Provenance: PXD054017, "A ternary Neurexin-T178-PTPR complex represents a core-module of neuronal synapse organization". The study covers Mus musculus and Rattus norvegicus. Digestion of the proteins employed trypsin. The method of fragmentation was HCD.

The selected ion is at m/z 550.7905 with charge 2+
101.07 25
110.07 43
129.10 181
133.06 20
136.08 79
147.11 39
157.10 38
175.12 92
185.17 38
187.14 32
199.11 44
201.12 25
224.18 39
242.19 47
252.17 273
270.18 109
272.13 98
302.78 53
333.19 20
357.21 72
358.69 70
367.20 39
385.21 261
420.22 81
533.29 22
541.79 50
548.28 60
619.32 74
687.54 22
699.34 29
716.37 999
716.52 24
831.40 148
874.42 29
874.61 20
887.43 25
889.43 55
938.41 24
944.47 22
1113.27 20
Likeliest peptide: [+27.9949]-KLDPAQSASR (confidence 0.80) or K[+27.9949]LDPAQSASR (confidence 0.05)
The peaks do not settle the modification site.
Precursor neutral mass: 1099.566 Da
Assigned peaks for the leading candidate: y(1) at 175.12, y(3) at 333.19, y(4) at 420.22, y(5) at 548.28, y(6) at 619.32, y(7) at 716.37, y(7)++ at 358.69, y(8) at 831.40, y(9) at 944.47, b(1) at 157.10, b(2) at 270.18, b(3) at 385.21, y(7)-NH3 at 699.34, b(2)-H2O at 252.17, b(3)-H2O at 367.20, a(1) at 129.10, a(2) at 242.19, a(3) at 357.21, precursor-H2O++ at 541.79, Q immonium at 101.07